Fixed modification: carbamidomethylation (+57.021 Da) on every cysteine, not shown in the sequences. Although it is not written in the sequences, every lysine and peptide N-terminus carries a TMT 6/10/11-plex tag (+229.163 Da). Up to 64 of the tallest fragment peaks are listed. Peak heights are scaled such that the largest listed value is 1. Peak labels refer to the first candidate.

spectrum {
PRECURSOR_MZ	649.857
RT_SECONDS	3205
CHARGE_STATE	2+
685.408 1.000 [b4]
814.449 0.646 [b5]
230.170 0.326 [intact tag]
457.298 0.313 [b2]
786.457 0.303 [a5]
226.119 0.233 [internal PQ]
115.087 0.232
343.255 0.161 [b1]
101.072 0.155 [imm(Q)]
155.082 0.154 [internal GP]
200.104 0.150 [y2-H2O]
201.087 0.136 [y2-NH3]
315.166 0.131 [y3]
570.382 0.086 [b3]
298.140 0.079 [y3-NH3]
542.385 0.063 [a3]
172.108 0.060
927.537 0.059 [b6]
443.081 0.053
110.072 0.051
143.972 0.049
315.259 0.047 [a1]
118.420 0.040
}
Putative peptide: LNIDEIGPQA
How sure: 99%
Formula: C54[13C]4H96N13[15N]O19 | Calculated monoisotopic mass: 1297.7081 Da | Intensity explained: 89% | Cleavages seen: 7 of 9 | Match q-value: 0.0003 | Measured neutral mass: 1297.699 Da | Termini: one end was not made by the enzyme

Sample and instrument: The material is from Danio rerio. The sample: material: liver; time: 21 days exposure. Proteins were subjected to digestion with trypsin. MS/MS acquired on Q Exactive.